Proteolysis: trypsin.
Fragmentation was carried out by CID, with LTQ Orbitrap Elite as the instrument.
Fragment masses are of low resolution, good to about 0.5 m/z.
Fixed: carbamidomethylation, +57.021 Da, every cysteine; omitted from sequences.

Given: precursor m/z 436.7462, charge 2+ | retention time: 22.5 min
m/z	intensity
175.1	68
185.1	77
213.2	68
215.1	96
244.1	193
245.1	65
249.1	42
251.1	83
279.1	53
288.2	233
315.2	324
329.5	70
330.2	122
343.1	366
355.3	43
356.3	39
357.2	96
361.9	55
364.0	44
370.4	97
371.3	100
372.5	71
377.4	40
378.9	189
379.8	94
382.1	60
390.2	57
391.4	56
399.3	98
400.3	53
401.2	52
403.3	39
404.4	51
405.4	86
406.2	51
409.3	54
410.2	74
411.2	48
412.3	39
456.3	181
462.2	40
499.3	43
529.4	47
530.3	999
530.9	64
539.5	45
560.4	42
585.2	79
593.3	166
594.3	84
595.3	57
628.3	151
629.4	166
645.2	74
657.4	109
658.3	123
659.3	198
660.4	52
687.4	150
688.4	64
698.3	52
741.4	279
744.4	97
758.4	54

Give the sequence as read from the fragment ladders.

Since the precursor at m/z 436.7462 has charge 2+, its neutral mass is 871.478 Da.

y ladder, read from the C-terminal end, beginning with water plus a proton (19.018):
y1 175.1: +156.1 = R
y2 288.2: +113.1 = L/I
y4 530.3: +242.1 = a gap, perhaps E + L/I, or K/Q + N
y5 629.4: +99.1 = V
y6 744.4: +115.0 = D
Taking the last y ion from MH+ leaves 128.1 = a gap, perhaps K/Q, or A + G

In the b series, reading runs from the N-terminus and begins at a proton (1.007):
b ion 244.1: +243.1 = a gap, perhaps D + K/Q, or E + N, or G + W, or R + S
b ion 343.1: +99.0 = V
b ion 456.3: +113.2 = L/I
b ion 585.2: +128.9 = E
b ion 698.3: +113.1 = L/I
From the final b ion to the whole peptide (MH+ minus water): 156.2 = R

Partial sequence: {128.1}DVLELR. L stands for leucine or isoleucine, which have the same mass.

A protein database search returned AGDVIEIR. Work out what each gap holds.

AG weighs 128.059, for the gap of 128.1.
Calculated mass 871.476 Da; observed 871.478 Da.

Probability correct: 99%
What each peak is: 175.1 -> y1, 288.2 -> y2, 530.3 -> y4, 629.4 -> y5, 315.2 -> y5++, 744.4 -> y6, 244.1 -> b3, 343.1 -> b4, 456.3 -> b5, 585.2 -> b6, 698.3 -> b7